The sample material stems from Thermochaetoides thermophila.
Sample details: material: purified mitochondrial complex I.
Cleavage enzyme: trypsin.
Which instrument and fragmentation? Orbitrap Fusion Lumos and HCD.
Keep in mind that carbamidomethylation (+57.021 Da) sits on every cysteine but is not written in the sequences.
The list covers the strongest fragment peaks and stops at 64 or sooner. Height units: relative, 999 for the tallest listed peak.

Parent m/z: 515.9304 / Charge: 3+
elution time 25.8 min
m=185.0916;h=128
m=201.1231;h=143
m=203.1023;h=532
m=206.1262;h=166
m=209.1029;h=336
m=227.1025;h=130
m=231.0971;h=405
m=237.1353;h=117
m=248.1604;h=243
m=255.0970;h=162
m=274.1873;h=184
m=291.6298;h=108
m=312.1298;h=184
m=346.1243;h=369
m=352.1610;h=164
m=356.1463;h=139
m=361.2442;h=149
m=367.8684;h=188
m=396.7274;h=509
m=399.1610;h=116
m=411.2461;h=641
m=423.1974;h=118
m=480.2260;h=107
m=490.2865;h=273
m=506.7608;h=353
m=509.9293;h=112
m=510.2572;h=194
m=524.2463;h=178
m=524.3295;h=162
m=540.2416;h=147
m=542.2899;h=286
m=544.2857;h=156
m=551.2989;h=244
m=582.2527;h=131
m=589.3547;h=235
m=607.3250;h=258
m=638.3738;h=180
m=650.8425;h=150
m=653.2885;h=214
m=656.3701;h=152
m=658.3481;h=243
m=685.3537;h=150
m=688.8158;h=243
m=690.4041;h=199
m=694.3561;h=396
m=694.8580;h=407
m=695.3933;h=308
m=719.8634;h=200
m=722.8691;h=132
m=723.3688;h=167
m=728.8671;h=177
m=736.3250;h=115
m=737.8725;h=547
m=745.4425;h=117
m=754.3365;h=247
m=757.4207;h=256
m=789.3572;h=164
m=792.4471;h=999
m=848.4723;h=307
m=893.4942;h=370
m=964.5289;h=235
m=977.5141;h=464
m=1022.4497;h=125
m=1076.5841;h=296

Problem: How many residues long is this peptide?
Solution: 15 amino acid residues.

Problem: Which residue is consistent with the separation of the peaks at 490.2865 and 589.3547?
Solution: Measured gap 99.0682 versus residue mass 99.0684: a match to valine (V).

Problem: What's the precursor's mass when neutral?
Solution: With 1.00728 as the proton mass, (m/z − 1.00728) × 3 = 1544.769 Da.

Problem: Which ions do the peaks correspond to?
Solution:
248.1604  y2
361.2442  y3
490.2865  y4
589.3547  y5
690.4041  y6
848.4723  y8
977.5141  y9
1076.5841  y10
607.3250  y11(2+)
650.8425  y12(2+)
694.3561  y13(2+)
737.8725  y14(2+)
237.1353  y4-NH3(2+)
685.3537  y13-H2O(2+)
728.8671  y14-H2O(2+)
509.9293  precursor-H2O(3+)
510.2572  precursor-NH3(3+)
312.1298  internal SSH
399.1610  internal SSSH
423.1974  internal HVEG
694.8580  y13(2+)+i

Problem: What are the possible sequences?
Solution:
* ASSSHVEGTTVELTK, confident

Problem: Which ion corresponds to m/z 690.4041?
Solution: The signal at m/z 690.4041 corresponds to y6, namely the last 6 residues (TVELTK), charge 1+.

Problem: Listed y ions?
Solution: y2, y3, y4, y5, y6, y8, y9, y10, y11, y12, y13 and y14.

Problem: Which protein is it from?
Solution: Putative woronin body protein (CTHT_0014000, G0S1L2, Chaetomium thermophilum), residues 240 to 254.

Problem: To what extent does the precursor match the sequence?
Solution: Expected m/z 515.9300; deviation +0.7 ppm.